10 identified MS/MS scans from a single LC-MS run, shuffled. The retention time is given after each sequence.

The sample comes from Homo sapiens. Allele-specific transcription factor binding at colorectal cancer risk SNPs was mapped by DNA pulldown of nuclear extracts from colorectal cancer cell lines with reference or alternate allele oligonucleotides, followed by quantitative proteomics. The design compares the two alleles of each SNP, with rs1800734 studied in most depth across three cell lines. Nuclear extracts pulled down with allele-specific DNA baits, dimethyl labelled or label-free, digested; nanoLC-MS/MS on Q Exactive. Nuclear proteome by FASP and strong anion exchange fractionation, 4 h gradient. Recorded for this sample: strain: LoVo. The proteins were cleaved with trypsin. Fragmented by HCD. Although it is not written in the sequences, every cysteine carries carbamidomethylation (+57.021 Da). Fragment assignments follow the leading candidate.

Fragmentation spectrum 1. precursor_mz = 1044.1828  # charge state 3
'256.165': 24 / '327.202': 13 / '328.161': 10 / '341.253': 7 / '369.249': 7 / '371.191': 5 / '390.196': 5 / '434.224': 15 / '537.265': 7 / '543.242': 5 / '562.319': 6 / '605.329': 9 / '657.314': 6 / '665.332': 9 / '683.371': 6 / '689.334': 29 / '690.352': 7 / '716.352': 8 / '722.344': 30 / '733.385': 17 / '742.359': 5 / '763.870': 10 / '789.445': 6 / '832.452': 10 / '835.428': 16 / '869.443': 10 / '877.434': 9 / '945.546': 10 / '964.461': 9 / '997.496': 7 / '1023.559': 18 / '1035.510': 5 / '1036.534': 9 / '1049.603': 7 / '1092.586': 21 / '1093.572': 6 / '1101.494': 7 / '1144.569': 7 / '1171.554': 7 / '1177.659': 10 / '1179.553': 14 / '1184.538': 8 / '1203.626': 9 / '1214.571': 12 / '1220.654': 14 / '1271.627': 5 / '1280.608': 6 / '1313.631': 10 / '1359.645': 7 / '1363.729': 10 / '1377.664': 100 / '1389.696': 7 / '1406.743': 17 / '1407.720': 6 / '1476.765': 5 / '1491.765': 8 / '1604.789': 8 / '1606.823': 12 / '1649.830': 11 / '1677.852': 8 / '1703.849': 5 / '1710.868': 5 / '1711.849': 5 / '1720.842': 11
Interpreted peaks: 390.196 y4, 537.265 y5, 665.332 y7, 722.344 y8, 835.428 y9, 964.461 y10, 1035.510 y11, 1179.553 y13, 1280.608 y14, 1377.664 y15, 689.334 y15^2, 1604.789 y17, 1703.849 y18, 1214.571 b11, 1313.631 b12, 657.314 b12^2, 763.870 b14^2, 877.434 b16^2, 1359.645 y15-H2O, 327.202 int IVN, 328.161 int NVN, 371.191 int GAEI, 543.242 int PTSGAE
Proposed peptides:
  [+43.0058]-WLGPKGSDCGIVNVNIPTSGAEIGGAFGGEK (0.99)
Eluted at 176.4 min

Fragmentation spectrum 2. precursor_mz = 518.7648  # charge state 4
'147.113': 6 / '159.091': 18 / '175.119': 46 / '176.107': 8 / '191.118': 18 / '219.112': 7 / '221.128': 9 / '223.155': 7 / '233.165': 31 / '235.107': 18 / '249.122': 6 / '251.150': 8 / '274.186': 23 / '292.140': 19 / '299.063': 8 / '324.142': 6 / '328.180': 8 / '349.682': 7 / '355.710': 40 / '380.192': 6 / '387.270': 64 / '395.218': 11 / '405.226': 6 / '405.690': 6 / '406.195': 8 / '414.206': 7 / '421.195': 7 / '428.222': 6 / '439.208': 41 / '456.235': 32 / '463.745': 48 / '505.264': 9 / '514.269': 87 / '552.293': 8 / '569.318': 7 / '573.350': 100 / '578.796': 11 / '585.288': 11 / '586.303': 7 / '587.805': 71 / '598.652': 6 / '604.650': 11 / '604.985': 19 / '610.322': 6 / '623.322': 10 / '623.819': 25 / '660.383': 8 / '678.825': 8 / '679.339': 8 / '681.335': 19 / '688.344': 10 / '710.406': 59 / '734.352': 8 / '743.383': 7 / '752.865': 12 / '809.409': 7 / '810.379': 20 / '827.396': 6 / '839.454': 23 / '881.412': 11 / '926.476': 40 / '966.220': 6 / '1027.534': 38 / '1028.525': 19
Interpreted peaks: 175.119 y1, 274.186 y2, 387.270 y3, 573.350 y4, 710.406 y5, 355.710 y5^2, 839.454 y6, 926.476 y7, 463.745 y7^2, 1027.534 y8, 514.269 y8^2, 587.805 y9^2, 623.322 y10^2, 585.288 y14^3, 456.235 b3, 569.318 b4, 349.682 b5^2, 827.396 b6, 414.206 b6^2, 505.264 y8-H2O^2, 578.796 y9-H2O^2, 679.339 y11-NH3^2, 439.208 b3-NH3, 552.293 b4-NH3, 681.335 b5-NH3, 809.409 b6-H2O, 810.379 b6-NH3, 405.690 b6-NH3^2, 881.412 b7-NH3, 191.118 int AF-CO, 219.112 int AF, 221.128 int FT-CO, 223.155 int HL-CO, 249.122 int FT, 251.150 int HL, 324.142 int HW, 380.192 int HLE, 159.091 imm. W
Proposed peptides:
  [+43.0058]-FKHLEEAFTSEHWLVR (0.99)
Eluted at 118.2 min

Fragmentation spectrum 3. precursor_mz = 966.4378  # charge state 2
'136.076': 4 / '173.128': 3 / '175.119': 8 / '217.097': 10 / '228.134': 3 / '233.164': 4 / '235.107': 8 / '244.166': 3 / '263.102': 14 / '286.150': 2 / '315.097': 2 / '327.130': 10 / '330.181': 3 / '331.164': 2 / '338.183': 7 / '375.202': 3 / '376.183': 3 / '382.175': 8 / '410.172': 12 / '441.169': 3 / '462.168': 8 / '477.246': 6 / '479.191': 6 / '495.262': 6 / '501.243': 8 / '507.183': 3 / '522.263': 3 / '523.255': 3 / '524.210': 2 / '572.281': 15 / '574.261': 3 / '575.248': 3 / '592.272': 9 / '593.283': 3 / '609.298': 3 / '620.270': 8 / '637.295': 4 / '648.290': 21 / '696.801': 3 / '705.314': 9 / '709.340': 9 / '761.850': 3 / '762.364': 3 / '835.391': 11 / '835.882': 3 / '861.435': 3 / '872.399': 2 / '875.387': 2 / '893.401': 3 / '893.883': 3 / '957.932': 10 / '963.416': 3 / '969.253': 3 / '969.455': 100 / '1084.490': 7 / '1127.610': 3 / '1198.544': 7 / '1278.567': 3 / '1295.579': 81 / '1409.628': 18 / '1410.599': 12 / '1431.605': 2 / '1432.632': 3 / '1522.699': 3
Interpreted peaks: 175.119 y1, 338.183 y2, 501.243 y3, 572.281 y4, 709.340 y5, 872.399 y6, 969.455 y7, 1084.490 y8, 1198.544 y9, 1295.579 y10, 648.290 y10^2, 1409.628 y11, 705.314 y11^2, 1522.699 y12, 761.850 y12^2, 835.391 y13^2, 263.102 b2, 410.172 b3, 523.255 b4, 637.295 b5, 963.416 b8, 1278.567 y10-NH3, 696.801 y11-NH3^2, 620.270 b5-NH3, 235.107 a2, 382.175 a3, 495.262 a4, 609.298 a5, 957.932 precursor-NH3^2, 228.134 int LN, 327.130 int PND, 375.202 int FLN, 376.183 int N[+0.9840]FL, 441.169 int NPND, 136.076 imm. Y
Proposed peptides:
  FN[+0.9840]FLNPNDPYHAYYR (0.99)
Eluted at 113.5 min

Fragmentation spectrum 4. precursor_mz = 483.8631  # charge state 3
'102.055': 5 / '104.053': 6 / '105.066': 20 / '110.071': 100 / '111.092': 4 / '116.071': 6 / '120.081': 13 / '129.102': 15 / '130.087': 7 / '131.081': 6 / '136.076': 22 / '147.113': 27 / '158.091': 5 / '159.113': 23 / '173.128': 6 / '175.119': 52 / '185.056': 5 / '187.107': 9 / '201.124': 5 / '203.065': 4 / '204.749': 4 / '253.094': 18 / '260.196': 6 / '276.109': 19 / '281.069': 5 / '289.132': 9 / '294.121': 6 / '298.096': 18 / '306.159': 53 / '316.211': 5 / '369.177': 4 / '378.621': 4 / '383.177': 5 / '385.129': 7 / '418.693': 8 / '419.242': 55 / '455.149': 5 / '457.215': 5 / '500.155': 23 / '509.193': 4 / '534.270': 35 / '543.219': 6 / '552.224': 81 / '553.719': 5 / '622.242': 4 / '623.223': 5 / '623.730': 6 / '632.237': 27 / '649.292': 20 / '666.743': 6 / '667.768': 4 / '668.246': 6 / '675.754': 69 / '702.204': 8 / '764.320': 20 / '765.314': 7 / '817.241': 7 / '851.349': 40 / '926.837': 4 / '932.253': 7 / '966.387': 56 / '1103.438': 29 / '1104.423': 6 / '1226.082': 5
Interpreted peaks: 175.119 y1, 306.159 y2, 419.242 y3, 534.270 y4, 649.292 y5, 764.320 y6, 851.349 y7, 966.387 y8, 1103.438 y9, 552.224 y9^2, 632.237 y10^2, 675.754 y11^2, 187.107 b2, 158.091 y1-NH3, 289.132 y2-NH3, 543.219 y9-H2O^2, 623.730 y10-NH3^2, 666.743 y11-H2O^2, 668.246 b6-H2O, 159.113 a2, 185.056 int DS-H2O, 203.065 int DS, 253.094 int HD, 298.096 int CH, 385.129 int SCH, 455.149 int HDSD, 500.155 int SCHD, 104.053 imm. M, 110.071 imm. H
Proposed peptides:
  VSCHDSDDDIMR (0.99)
Eluted at 18.1 min

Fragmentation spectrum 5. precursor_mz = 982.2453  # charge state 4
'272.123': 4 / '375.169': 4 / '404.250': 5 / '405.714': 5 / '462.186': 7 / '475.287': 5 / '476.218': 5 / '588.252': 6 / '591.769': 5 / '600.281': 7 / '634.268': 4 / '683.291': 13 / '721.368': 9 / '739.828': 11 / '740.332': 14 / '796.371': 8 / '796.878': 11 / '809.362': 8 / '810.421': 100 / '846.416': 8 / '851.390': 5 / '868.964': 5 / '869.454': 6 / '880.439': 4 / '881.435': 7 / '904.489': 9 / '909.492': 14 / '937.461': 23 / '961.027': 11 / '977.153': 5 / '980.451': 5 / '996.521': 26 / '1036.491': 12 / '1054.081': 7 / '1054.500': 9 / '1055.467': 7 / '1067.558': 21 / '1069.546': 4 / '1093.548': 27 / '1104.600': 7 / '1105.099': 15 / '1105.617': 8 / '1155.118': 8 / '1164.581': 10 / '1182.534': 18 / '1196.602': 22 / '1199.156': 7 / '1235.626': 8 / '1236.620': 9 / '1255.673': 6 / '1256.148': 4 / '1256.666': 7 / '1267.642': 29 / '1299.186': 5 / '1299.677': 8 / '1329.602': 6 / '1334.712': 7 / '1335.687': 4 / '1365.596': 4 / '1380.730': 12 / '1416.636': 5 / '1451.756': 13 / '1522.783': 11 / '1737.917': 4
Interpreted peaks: 600.281 y5, 810.421 y7, 405.714 y7^2, 909.492 y8, 996.521 y9, 1067.558 y10, 1196.602 y11, 1267.642 y12, 1380.730 y13, 1451.756 y14, 1522.783 y15, 868.964 y17^2, 904.489 y18^2, 961.027 y19^2, 1054.081 y21^2, 1104.600 y22^2, 1155.118 y23^2, 1255.673 y25^2, 1299.186 y26^2, 462.186 b5, 1054.500 b11, 1182.534 b12, 591.769 b12^2, 1329.602 b13, 1416.636 b14, 809.362 b16^2, 272.123 b3-H2O, 375.169 b8-H2O^2, 1105.099 y22^2 M+1, 1299.677 y26^2 M+1
Proposed peptides:
  TTSGDPHASTVQFSNSTTSVLATLAALAEASVPLSNSHR (0.99)
Eluted at 223.7 min

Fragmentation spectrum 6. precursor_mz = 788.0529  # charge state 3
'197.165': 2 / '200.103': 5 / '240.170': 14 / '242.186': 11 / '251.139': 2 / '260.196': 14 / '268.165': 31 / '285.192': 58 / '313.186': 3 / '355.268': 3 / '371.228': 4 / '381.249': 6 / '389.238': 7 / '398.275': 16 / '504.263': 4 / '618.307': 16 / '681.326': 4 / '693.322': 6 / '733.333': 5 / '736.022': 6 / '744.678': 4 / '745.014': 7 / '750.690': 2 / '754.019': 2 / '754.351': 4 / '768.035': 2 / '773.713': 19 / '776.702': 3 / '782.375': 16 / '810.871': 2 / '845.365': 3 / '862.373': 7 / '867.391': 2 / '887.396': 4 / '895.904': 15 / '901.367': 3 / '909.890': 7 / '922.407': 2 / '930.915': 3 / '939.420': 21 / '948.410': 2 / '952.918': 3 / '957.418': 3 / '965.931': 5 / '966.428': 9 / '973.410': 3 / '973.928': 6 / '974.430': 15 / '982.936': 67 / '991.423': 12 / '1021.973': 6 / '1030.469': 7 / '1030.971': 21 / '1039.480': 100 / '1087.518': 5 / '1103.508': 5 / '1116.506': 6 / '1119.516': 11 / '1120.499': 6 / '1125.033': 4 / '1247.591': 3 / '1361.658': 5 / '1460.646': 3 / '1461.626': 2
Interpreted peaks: 260.196 y2, 389.238 y3, 504.263 y4, 618.307 y5, 733.333 y6, 862.373 y7, 991.423 y8, 1119.516 y9, 1361.658 y11, 681.326 y11^2, 867.391 y14^2, 895.904 y15^2, 939.420 y16^2, 982.936 y17^2, 1039.480 y18^2, 693.322 y18^3, 736.022 y19^3, 285.192 b2, 398.275 b3, 242.186 y2-H2O, 371.228 y3-H2O, 973.410 y8-H2O, 887.396 y15-NH3^2, 930.915 y16-NH3^2, 973.928 y17-H2O^2, 974.430 y17-NH3^2, 1030.469 y18-H2O^2, 1030.971 y18-NH3^2, 268.165 b2-NH3, 381.249 b3-NH3, 782.375 precursor-NH3^3
Proposed peptides:
  [+43.0058]-LKLSSGNEENKKEEDNDEIK (0.98)
Eluted at 20.3 min

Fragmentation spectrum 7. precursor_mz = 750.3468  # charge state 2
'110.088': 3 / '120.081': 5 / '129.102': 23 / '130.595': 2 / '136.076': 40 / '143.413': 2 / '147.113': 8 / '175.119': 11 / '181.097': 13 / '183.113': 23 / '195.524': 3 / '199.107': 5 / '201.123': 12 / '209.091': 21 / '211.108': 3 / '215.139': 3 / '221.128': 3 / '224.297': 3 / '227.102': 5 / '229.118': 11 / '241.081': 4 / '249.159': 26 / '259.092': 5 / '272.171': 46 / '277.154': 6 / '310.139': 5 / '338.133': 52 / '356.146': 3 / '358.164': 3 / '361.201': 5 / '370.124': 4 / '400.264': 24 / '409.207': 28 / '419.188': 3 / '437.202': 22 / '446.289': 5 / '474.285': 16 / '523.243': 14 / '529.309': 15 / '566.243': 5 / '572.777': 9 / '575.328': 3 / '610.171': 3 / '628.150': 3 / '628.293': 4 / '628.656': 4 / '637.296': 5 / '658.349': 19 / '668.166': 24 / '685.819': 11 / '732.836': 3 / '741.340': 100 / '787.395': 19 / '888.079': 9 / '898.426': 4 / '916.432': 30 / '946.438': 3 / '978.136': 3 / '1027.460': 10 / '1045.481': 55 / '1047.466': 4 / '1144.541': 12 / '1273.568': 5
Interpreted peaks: 175.119 y1, 272.171 y2, 400.264 y3, 529.309 y4, 658.349 y5, 787.395 y6, 916.432 y7, 1045.481 y8, 523.243 y8^2, 1144.541 y9, 572.777 y9^2, 1273.568 y10, 637.296 y10^2, 685.819 y11^2, 227.102 b2, 356.146 b3, 898.426 y7-H2O, 1027.460 y8-H2O, 628.293 y10-H2O^2, 209.091 b2-H2O, 338.133 b3-H2O, 437.202 b4-H2O, 566.243 b5-H2O, 199.107 a2, 741.340 precursor-H2O^2, 201.123 int EV-CO, 211.108 int EV-H2O, 229.118 int EV, 241.081 int EE-H2O, 259.092 int EE
Proposed peptides:
  EPEVEEEEEKPR (0.99)
Eluted at 16.1 min

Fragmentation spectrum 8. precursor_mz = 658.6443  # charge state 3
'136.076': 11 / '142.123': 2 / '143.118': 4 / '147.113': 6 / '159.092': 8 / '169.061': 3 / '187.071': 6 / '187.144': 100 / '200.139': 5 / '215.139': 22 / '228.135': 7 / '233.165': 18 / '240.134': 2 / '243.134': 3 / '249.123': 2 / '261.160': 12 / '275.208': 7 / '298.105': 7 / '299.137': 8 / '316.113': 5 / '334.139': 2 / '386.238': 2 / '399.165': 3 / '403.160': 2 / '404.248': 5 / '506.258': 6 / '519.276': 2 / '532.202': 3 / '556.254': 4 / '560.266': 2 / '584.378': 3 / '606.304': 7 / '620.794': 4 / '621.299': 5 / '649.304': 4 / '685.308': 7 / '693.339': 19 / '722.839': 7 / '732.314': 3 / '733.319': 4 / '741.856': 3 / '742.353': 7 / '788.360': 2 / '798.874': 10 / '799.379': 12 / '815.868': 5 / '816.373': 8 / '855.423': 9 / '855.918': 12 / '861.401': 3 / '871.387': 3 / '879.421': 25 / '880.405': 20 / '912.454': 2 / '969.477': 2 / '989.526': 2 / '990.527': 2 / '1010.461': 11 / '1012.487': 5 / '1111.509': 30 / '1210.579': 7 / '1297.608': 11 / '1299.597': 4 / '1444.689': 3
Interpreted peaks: 147.113 y1, 275.208 y2, 404.248 y3, 519.276 y4, 606.304 y5, 693.339 y6, 879.421 y7, 1010.461 y8, 1111.509 y9, 556.254 y9^2, 1210.579 y10, 1297.608 y11, 649.304 y11^2, 1444.689 y12, 722.839 y12^2, 815.868 y14^2, 880.405 y15^2, 215.139 b2, 386.238 y3-H2O, 861.401 y7-H2O, 871.387 y15-H2O^2, 187.144 a2, 169.061 int EG-H2O, 187.071 int EG, 243.134 int LE, 298.105 int EGE-H2O, 316.113 int EGE, 334.139 int GEF, 159.092 imm. W, 816.373 y14^2 M+1
Proposed peptides:
  TLEGEFSVTMWSSDEKK (0.99)
Eluted at 105.7 min

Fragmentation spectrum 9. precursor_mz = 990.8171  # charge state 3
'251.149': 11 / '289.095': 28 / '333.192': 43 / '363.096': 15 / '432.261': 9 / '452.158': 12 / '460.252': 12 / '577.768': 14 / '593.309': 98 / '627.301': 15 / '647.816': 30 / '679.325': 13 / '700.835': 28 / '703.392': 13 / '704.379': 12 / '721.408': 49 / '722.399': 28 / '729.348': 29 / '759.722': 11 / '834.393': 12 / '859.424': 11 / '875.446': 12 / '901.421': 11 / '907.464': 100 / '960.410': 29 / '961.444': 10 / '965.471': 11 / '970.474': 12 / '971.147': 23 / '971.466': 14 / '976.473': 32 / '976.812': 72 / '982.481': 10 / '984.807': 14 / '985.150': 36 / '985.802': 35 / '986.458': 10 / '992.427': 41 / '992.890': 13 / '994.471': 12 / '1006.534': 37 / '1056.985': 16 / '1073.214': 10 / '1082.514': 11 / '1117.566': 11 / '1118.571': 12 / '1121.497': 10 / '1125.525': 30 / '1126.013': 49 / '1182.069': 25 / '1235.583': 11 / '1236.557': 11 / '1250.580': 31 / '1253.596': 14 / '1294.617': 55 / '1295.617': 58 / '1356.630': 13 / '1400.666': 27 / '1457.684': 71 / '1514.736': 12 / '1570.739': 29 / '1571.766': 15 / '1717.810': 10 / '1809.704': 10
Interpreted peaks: 333.192 y2, 593.309 y4, 907.464 y7, 1006.534 y8, 1294.617 y10, 647.816 y10^2, 1457.684 y11, 729.348 y11^2, 859.424 y13^2, 1182.069 y19^2, 1250.580 y20^2, 721.408 b6, 577.768 b10^2, 1253.596 b11, 627.301 b11^2, 1400.666 b12, 700.835 b12^2, 1125.525 b19^2, 1117.566 y9-NH3, 703.392 b6-H2O, 704.379 b6-NH3, 976.473 b9-H2O, 1235.583 b11-H2O, 1236.557 b11-NH3, 984.807 precursor-H2O^3, 985.150 precursor-NH3^3, 251.149 int HI, 289.095 int CQ, 452.158 int YCQ, 1118.571 y9-NH3 M+1, 1295.617 y10 M+1
Proposed peptides:
  [+43.0058]-EGLKHISEGCVFIYCQVGEKPYWK (0.99)
Eluted at 124.8 min

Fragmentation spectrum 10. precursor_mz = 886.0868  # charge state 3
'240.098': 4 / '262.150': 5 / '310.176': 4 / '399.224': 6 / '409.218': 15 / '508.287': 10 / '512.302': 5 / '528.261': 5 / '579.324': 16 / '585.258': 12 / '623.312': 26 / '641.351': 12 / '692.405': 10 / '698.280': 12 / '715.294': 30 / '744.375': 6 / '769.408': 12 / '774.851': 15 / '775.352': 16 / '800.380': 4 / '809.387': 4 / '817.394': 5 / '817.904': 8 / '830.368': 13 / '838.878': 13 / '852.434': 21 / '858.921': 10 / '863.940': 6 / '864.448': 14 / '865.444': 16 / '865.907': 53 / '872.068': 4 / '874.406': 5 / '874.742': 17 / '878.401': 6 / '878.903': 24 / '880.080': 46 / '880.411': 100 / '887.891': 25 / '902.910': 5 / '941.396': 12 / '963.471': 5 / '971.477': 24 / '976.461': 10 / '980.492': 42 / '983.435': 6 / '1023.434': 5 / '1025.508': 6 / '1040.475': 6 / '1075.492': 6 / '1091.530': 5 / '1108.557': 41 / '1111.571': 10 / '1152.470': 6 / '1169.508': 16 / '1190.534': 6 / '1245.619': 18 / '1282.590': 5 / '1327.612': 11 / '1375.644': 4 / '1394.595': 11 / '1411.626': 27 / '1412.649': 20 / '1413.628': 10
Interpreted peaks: 262.150 y2, 409.218 y3, 508.287 y4, 579.324 y5, 692.405 y6, 852.434 y7, 980.492 y8, 1108.557 y9, 1245.619 y10, 623.312 y10^2, 744.375 y12^2, 971.477 y16^2, 715.294 b6, 941.396 b8, 1040.475 b9, 1169.508 b10, 585.258 b10^2, 1282.590 b11, 1411.626 b12, 774.851 b13^2, 838.878 b14^2, 902.910 b15^2, 963.471 y8-NH3, 1091.530 y9-NH3, 800.380 y13-NH3^2, 698.280 b6-NH3, 1023.434 b9-NH3, 1152.470 b10-NH3, 1394.595 b12-NH3, 830.368 b14-NH3^2, 880.080 precursor-H2O^3, 880.411 precursor-NH3^3, 775.352 b13^2 M+1
Proposed peptides:
  QGEERDPEVELEHQQCLAVFSR (0.99)
Eluted at 83.0 min